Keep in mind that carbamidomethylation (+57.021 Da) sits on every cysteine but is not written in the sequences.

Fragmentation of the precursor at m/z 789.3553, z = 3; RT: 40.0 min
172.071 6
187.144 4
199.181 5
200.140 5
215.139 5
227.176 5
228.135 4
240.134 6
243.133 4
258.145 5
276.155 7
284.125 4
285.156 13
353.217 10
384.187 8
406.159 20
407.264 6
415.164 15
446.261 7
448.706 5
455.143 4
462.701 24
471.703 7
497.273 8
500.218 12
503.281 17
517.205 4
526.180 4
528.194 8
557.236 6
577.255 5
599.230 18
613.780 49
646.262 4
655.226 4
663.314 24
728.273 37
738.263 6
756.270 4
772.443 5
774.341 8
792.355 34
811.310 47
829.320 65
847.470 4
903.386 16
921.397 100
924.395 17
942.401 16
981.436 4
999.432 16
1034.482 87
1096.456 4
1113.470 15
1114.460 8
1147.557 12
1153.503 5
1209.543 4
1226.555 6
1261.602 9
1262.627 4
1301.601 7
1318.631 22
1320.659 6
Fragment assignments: 276.155 y2 | 446.261 y4 | 503.281 y5 | 663.314 y6 | 792.355 y7 | 921.397 y8 | 1034.482 y9 | 1147.557 y10 | 1261.602 y11 | 1318.631 y12 | 258.145 y2-H2O | 774.341 y7-H2O | 903.386 y8-H2O | 1301.601 y12-NH3 | 228.135 int GGL | 285.156 int IGN
Call: (ac)-M(ox)AEDEAETIGNLIEECGGLEK [fairly confident]
PTMs: acetylation on the N-terminus and oxidation on M1 | Calculated mass: 2365.0301 Da | Matched intensity: 41% | Taxon: Homo sapiens | Precursor neutral mass: 2365.044 Da | Residues the ladder does not order: M1-I9, G18-L19, E20-K21

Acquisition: Sample from Homo sapiens. Sample details: run type: fraction series; strain: Hep3B; material: cells; health: hepatocellular carcinoma; method: Q Exactive, data-dependent LC-MS/MS; fraction: fraction 20. Peptides were fragmented with HCD.